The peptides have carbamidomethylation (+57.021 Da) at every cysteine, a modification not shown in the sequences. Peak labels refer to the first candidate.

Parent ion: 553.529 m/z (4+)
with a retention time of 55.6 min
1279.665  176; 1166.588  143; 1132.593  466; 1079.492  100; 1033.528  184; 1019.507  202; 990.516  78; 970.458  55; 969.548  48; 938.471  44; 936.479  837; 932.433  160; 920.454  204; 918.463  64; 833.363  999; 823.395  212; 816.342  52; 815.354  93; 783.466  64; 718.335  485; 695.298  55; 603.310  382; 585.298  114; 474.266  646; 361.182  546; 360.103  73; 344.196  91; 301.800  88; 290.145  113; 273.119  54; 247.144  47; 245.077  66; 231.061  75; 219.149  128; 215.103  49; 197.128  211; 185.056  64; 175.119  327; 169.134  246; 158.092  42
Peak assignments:
175.119: y1+ +R
290.145: y2+ +D
361.182: y3+ +A
474.266: y4+ +L
603.310: y5+ +E
718.335: y6+ +D
833.363: y7+ +D
932.433: y8+ +V
1079.492: y9+ +F
823.395: b7+
936.479: b8+ +I
1033.528: b9+ +P
1132.593: b10+ +V
1279.665: b11+ +F
158.092: y1-NH3+
273.119: y2-NH3+
585.298: y5-H2O+
815.354: y7-H2O+
816.342: y7-NH3+
918.463: b8-H2O+
169.134: PV-CO internal
197.128: PV internal
215.103: VD internal
219.149: VF-CO internal
231.061: DD internal
245.077: DE internal
247.144: VF internal
344.196: PVF internal
360.103: DDE internal
Putative IDs:
#1 LKEEHDAIPVFVDDELADR: very high, 99%
Formula: C97H151N25O34
Calculated mass: 2210.0855 Da
Matched intensity: 87%
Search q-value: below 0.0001
From protein: Trehalose-6-phosphate synthase (SMACR_06043, A0A8S8ZHB7)
Position in protein: 78-96
Species: Sordaria macrospora
Precursor neutral mass: 2210.087 Da
Order taken from the database: L1-A7

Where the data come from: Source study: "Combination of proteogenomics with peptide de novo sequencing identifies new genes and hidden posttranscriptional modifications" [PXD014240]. Species sampled: Sordaria macrospora. Sample details: strain: R19027 (wild type); genotype: wild type; genome: PRJNA391581; material: mycelium; time: 7 days; medium: BMM liquid medium; method: trypsin digestion, pH 8. Digest: trypsin.